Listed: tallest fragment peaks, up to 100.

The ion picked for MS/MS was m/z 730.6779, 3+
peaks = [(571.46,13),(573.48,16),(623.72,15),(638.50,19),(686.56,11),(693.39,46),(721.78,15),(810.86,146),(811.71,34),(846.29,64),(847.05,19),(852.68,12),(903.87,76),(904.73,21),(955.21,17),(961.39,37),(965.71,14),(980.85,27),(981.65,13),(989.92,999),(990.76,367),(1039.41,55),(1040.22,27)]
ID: IVGDDAPGETWHMVFTTEGK (fairly high)
PTMs: none; Calculated mass: 2189.0099 Da; Bonds covered: 6 of 19; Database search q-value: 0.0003; Measured neutral mass: 2189.012 Da
Peak assignments: 810.86 y14^2+, 846.29 y15^2+, 903.87 y16^2+, 961.39 y17^2+, 989.92 y18^2+, 1039.41 y19^2+

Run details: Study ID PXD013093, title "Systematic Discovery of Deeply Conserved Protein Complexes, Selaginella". The sample was obtained from Selaginella moellendorffii. Experimental condition: run type: fraction series; material: green tissue; extract: native protein extract, size exclusion chromatography; fraction: SEC fraction 30. Enzyme used for proteolysis: trypsin. Instrument | Orbitrap Fusion Lumos. MS2 resolution: low (0.5 m/z tolerance).